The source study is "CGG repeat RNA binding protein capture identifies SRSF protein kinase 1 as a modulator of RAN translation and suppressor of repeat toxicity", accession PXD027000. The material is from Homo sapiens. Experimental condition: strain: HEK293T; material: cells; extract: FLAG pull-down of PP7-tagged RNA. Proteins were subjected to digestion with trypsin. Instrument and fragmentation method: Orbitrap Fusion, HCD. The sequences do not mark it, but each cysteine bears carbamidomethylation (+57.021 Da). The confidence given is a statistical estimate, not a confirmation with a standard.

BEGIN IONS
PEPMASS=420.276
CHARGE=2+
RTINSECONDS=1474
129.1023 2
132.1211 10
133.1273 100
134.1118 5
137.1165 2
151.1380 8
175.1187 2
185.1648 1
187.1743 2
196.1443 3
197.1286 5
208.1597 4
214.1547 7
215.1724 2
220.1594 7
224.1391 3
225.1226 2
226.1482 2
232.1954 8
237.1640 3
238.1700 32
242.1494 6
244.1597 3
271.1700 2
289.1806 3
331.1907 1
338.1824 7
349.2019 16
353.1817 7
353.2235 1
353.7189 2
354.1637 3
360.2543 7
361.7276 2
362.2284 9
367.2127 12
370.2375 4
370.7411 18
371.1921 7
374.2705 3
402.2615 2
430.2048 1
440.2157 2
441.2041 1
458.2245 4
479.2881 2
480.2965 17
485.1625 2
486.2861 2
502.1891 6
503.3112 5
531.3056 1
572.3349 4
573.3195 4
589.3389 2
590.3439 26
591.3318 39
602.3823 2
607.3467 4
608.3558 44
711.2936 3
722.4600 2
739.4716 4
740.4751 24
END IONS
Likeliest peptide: VK[Label:2H(4)]GALESK[Label:2H(4)], likely or K[Label:2H(4)]VGALESK[Label:2H(4)], unlikely
The peaks leave doubt about the order of one residue pair.
Peak assignments under the best match: 151.1380 [y1 +K[Label:2H(4)]], 238.1700 [y2 +S], 367.2127 [y3 +E], 480.2965 [y4 +L], 608.3558 [y6 +GA], 740.4751 [y7 +K[Label:2H(4)]], 370.7411 [y7(2+)], 232.1954 [b2 +VK[Label:2H(4)]], 360.2543 [b4 +GA], 602.3823 [b6 +LE], 133.1273 [y1-H2O], 134.1118 [y1-NH3], 220.1594 [y2-H2O], 349.2019 [y3-H2O], 590.3439 [y6-H2O], 591.3318 [y6-NH3], 722.4600 [y7-H2O], 362.2284 [y7-NH3(2+)], 215.1724 [b2-NH3], 242.1494 [internal GAL], 371.1921 [internal GALE], 374.2705 [internal K[Label:2H(4)]GAL]